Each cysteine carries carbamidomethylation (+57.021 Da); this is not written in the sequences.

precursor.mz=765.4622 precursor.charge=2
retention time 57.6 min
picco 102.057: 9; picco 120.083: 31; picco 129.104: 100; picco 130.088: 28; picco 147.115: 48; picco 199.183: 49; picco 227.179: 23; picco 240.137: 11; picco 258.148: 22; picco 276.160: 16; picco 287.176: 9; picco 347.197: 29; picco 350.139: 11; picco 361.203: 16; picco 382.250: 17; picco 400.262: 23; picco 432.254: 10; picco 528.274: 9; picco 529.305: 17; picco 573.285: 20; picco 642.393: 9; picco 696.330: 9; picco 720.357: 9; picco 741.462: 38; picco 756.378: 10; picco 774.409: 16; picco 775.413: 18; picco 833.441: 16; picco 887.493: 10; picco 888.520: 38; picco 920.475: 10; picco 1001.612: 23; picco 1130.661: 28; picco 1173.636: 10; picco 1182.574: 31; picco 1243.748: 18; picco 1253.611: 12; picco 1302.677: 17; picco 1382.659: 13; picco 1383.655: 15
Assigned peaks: 102.057 = immonium E, 120.083 = immonium F, 129.104 = y1-H2O, 130.088 = y1-NH3, 147.115 = y1, 287.176 = b3, 382.250 = b4-H2O, 400.262 = b4, 529.305 = b5, 642.393 = b6, 741.462 = y7, 1001.612 = y9, 1130.661 = y10, 1243.748 = y11
Peptide candidates:
1. GTKLELFPIAELAK [90%]
Molecular formula: C72H120N16O20
Theoretical neutral mass: 1528.8865 Da
Precursor mass error: +15.3 ppm
Cleavages seen: 6 of 13
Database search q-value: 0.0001
Precursor neutral mass: 1528.910 Da
Stretches of unproven order: G1-K3, P8-A13
Apparently also in the isolation window: IIEGDILGGIDGLDK (2+), giving 227.179 = b2, 432.254 = y4, 528.274 = b5, 774.409 = y8, 887.493 = y9

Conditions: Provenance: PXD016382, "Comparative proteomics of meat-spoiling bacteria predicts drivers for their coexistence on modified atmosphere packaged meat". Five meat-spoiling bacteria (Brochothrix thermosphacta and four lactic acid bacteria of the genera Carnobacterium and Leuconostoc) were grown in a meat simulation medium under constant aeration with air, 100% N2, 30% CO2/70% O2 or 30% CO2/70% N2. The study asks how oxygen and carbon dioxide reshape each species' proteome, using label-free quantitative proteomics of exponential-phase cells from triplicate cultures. Experimental condition: material: bacterial cells; medium: meat simulation medium; time: exponential growth phase. Protease used: trypsin. Fragmentation was carried out by HCD, with Q Exactive HF-X as the instrument.